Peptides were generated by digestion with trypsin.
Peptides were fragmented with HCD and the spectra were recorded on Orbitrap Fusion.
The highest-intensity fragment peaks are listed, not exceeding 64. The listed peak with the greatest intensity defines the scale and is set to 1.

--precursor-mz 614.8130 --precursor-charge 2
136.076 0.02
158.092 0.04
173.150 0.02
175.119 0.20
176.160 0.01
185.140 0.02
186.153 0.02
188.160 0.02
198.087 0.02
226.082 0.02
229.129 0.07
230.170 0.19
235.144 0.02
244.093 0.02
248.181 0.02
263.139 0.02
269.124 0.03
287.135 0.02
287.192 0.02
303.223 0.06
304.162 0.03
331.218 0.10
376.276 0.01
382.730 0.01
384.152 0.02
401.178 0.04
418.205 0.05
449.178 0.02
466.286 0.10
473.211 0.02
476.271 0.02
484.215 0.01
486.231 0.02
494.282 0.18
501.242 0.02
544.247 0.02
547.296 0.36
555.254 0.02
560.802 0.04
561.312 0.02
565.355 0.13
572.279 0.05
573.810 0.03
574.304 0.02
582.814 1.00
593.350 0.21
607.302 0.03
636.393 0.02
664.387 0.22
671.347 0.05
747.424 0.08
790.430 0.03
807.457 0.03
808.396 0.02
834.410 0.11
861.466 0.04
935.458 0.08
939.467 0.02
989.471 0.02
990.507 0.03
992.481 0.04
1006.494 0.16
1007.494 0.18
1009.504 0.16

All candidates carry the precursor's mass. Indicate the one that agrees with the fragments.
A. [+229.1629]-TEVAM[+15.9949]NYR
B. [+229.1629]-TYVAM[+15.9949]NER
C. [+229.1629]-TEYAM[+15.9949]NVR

It's B: [+229.1629]-TYVAM[+15.9949]NER. Matched b and y ions by option: 2 for A, 7 for B and 2 for C.

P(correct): 0.99
Fragment ions: 175.119: y1, 304.162: y2, 418.205: y3, 331.218: b1, 494.282: b2, 593.350: b3, 664.387: b4, 158.092: y1-NH3, 287.135: y2-NH3, 401.178: y3-NH3, 501.242: y4-CH4SO, 572.279: y5-CH4SO, 671.347: y6-CH4SO, 834.410: y7-CH4SO, 476.271: b2-H2O, 747.424: b5-CH4SO, 861.466: b6-CH4SO, 990.507: b7-CH4SO, 303.223: a1, 466.286: a2, 565.355: a3, 636.393: a4, 582.814: precursor-CH4SO 2+, 136.076: imm(Y), 230.170: whole tag